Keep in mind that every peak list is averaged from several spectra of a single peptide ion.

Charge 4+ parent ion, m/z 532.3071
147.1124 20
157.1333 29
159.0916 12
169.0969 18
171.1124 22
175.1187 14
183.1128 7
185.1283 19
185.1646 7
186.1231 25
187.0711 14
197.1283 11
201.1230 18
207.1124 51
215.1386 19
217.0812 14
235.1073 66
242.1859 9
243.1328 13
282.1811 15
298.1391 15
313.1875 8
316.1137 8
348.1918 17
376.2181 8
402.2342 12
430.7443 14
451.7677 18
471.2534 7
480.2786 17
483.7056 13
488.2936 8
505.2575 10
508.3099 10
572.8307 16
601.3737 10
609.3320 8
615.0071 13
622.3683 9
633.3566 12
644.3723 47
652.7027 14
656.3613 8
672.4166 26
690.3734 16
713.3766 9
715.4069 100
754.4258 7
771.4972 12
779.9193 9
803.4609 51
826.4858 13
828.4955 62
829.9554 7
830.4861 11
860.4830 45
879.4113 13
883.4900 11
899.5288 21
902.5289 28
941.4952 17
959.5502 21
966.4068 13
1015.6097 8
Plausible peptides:
1. [Carbamidomethyl]-GIIKVGEEVEIVGIKETQK (confidence 35%)
2. GIIK[Carbamidomethyl]VGEEVEIVGIKETQK (confidence 30%)
3. GIIKVGE[Carbamidomethyl]EVEIVGIKETQK (confidence 15%)
4. GIIKVGEE[Carbamidomethyl]VEIVGIKETQK (confidence 15%)
The doubt is over which residue is modified.
Peaks accounted for (top candidate): {"y1 +K": 147.11, "y3 +TQ": 376.22, "y4 +E": 505.26, "y5 +K": 633.36, "y7 +GI": 803.46, "y7^2": 402.23, "y8 +V": 902.53, "y8^2": 451.77, "y9 +I": 1015.61, "y9^2": 508.31, "y10^2 +E": 572.83, "y11^2 +V": 622.37, "y14^2 +GEE": 779.92, "b8": 883.49, "int. GEE": 316.11}

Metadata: Sampled organism(s): Escherichia coli. MS/MS fragmentation: HCD.